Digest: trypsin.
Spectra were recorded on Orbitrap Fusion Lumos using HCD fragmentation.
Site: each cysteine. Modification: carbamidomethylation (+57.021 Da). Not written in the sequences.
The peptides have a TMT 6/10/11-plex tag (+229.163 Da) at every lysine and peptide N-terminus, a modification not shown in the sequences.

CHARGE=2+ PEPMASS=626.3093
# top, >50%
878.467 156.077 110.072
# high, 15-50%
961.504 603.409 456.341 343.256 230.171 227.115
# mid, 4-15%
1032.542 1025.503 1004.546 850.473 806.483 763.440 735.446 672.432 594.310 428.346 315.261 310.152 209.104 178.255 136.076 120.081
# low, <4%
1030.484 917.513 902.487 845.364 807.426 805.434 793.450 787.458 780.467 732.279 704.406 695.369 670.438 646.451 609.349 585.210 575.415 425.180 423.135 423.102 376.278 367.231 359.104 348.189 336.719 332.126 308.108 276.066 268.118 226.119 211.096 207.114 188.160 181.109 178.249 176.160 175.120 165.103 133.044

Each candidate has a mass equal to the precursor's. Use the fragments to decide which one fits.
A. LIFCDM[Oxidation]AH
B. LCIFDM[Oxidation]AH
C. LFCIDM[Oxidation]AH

Answer: A

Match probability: 99%
Annotation: imm H 110.072; imm F 120.081; imm C(cam) 133.044; y1 156.077; y2-H2O 209.104; y2 227.115; whole tag 230.171; internal-CD 276.066; internal-FC 308.108; y3-CH4SO 310.152; a1 315.261; b1 343.256; internal-CDM[Oxidation] 423.102; internal-FCD 423.135; y4-CH4SO 425.180; a2 428.346; b2 456.341; a3 575.415; y5-CH4SO 585.210; prec-CH4SO^2 594.310; b3 603.409; y6-CH4SO 732.279; a4 735.446; b4 763.440; y7-CH4SO 845.364; a5 850.473; b5 878.467; b6-CH4SO 961.504; b6 1025.503; b7-CH4SO 1032.542